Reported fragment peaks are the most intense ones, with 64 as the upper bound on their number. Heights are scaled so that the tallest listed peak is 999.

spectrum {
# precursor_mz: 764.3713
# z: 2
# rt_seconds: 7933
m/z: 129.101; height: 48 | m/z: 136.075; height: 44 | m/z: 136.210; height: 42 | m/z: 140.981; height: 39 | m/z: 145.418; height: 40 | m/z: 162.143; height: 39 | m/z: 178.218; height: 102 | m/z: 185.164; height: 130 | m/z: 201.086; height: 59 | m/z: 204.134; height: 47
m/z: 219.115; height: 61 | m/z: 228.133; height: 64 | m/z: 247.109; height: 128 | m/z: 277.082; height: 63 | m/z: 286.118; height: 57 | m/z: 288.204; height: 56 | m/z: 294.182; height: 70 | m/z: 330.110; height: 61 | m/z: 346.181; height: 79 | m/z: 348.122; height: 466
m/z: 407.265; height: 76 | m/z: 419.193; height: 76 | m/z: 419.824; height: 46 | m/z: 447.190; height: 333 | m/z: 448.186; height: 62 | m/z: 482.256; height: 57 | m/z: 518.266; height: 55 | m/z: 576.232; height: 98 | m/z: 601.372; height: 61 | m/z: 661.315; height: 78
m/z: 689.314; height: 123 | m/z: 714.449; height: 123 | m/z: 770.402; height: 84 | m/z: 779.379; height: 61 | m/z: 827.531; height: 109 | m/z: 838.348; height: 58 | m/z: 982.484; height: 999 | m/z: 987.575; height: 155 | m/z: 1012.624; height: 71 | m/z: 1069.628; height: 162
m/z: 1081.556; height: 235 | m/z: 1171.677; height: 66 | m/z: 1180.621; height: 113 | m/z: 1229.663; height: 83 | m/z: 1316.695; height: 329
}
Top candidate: AEM[Oxidation]VVPDFSELFK (prob. 99%)
PTMs: oxidation on M3
Formula: C70H106N14O22S
Mass error: -3.0 ppm
Share of listed intensity explained: 59%
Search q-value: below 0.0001
Source protein: Endoplasmic reticulum transmembrane helix translocase (ATP13A1, Q9HD20)
Organism: Homo sapiens
Order taken from the database: A1-E2, P6-D7, F8-E10, F12-K13
What each peak is: [(129.101, "y1-18"), (201.086, "b2"), (219.115, "internal M[Oxidation]V-28"), (247.109, "internal M[Oxidation]V"), (294.182, "y2"), (330.110, "b3-18"), (346.181, "internal M[Oxidation]VV"), (348.122, "b3"), (407.265, "y3"), (419.193, "a4"), (447.190, "b4"), (482.256, "b5-64"), (576.232, "internal PDFSE"), (689.314, "internal PDFSEL"), (770.402, "y6"), (982.484, "y8"), (1081.556, "y9"), (1180.621, "y10")]
Probably co-isolated: IVSC[Carbamidomethyl]GNAIIAELLR [z=2] - y2 288.204, y6 714.449, y7 827.531, y10 1069.628, y11 1229.663, y12 1316.695

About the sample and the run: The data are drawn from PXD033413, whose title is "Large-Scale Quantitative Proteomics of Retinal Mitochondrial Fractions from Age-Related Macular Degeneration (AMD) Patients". The analysed material came from Homo sapiens. Digestion: trypsin. Spectra from Orbitrap Fusion Lumos.